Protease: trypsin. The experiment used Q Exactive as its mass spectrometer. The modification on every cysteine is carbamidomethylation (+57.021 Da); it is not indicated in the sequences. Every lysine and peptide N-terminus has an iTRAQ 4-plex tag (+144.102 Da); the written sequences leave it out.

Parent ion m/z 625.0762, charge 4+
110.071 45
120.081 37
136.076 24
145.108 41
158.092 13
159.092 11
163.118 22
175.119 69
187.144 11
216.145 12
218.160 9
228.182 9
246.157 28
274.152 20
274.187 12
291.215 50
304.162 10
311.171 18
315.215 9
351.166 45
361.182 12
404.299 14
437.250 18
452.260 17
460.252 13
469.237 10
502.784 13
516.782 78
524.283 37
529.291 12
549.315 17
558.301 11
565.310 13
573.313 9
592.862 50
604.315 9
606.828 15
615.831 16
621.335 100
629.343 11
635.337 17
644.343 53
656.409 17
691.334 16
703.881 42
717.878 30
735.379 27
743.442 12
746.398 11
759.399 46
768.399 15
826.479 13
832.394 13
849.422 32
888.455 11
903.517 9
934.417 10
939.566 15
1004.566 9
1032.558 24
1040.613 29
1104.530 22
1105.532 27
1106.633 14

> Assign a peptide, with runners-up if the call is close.
- ESVGNKEPTGFTLNNPSYVR, 0.99

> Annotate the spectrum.
175.119: y1, 274.187: y2, 437.250: y3, 524.283: y4, 621.335: y5, 311.171: y5 2+, 735.379: y6, 849.422: y7, 274.152: b1, 361.182: b2, 460.252: b3, 903.517: b6, 452.260: b6 2+, 1032.558: b7, 516.782: b7 2+, 565.310: b8 2+, 615.831: b9 2+, 644.343: b10 2+, 717.878: b11 2+, 768.399: b12 2+, 158.092: y1-NH3, 604.315: y5-NH3, 832.394: y7-NH3, 606.828: b9-H2O 2+, 635.337: b10-H2O 2+, 759.399: b12-H2O 2+, 246.157: a1, 1004.566: a7, 573.313: int. GNKE, 120.081: immonium F, 136.076: immonium Y, 145.108: whole tag